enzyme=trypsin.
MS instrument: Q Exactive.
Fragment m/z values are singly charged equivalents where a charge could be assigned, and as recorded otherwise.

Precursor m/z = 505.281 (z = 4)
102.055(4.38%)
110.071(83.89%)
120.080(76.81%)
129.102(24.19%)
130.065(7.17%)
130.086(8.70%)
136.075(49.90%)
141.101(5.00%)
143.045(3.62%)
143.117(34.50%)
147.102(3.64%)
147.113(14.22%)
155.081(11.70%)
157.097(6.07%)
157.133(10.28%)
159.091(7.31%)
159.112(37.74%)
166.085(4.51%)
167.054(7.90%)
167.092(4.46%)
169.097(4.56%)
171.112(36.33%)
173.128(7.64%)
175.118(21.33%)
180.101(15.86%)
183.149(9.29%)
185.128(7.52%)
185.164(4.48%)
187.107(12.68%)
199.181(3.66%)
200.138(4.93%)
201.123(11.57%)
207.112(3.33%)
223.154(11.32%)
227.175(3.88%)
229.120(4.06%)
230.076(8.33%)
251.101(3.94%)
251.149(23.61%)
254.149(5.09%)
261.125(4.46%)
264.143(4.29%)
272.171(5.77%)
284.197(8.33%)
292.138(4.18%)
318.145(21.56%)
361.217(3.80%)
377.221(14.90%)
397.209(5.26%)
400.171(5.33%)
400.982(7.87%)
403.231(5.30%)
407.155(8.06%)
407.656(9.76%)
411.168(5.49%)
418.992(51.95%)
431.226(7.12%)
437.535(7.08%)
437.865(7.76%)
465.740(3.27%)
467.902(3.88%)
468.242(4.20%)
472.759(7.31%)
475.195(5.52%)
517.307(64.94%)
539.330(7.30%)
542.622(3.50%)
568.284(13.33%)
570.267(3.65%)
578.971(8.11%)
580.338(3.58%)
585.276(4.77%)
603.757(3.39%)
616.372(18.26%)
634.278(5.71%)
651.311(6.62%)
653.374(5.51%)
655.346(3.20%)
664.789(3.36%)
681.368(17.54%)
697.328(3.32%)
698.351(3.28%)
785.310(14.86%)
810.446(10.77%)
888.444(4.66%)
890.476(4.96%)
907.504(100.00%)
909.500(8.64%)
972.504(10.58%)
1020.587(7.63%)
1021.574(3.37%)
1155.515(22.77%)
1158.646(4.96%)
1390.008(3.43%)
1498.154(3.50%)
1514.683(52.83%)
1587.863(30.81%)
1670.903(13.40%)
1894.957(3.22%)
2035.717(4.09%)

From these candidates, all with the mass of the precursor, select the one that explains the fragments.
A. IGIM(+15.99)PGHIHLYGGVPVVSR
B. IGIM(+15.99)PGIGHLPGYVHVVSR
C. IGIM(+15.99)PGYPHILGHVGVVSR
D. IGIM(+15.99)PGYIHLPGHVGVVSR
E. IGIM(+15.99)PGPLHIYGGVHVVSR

Answer: D, IGIM(+15.99)PGYIHLPGHVGVVSR.

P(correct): 99%
Peak identities: y1 175.118, y3 361.217, y5 517.307, y6 616.372, y7++ 377.221, y8 810.446, y9 907.504, y10 1020.587, y15 1587.863, y16+++ 578.971, b2 171.112, b3 284.197, b4 431.226, b13+++ 468.242, y9-NH3 890.476, y16-CH4SO 1670.903, a2 143.117, int PGH 292.138, int GIM(+15.99) 318.145, int PGYIH 568.284, int PGYIHL 681.368, H immonium 110.071, Y immonium 136.075